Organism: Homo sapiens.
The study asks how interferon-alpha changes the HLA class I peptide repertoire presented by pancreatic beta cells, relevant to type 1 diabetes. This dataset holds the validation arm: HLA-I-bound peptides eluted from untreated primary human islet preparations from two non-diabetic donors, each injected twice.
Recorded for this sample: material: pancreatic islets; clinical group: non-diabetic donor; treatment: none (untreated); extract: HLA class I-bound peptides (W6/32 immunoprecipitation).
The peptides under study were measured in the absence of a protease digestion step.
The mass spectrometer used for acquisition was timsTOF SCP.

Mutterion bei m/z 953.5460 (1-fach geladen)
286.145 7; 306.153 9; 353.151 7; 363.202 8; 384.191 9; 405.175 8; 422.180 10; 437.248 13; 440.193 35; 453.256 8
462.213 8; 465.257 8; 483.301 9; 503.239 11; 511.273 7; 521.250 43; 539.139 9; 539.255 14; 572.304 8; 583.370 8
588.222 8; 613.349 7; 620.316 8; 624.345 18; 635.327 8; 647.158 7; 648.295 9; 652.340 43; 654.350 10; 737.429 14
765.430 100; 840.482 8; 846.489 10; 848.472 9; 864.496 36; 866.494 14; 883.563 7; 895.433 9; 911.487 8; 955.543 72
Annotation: 353.151 = b3, 422.180 = b4-H2O, 437.248 = int. HSVL, 440.193 = b4, 521.250 = b5-H2O, 539.255 = b5, 583.370 = y6-H2O, 624.345 = a6, 635.327 = b6-NH3, 652.340 = b6, 737.429 = a7, 765.430 = b7, 846.489 = b8-H2O, 848.472 = y8-H2O, 864.496 = b8, 866.494 = y8
First choice: SQHSVLLVA
Estimated probability: 99%
Modifications: none; Theoretical neutral mass: 952.5342 Da; Mass error: +4.8 ppm; Backbone bonds with an ion: 7 of 8; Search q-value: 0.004; Protein match: Ubiquitin-conjugating enzyme E2 variant 3 (UEVLD, Q8IX04); Taxon: Homo sapiens; Neutral mass: 952.539 Da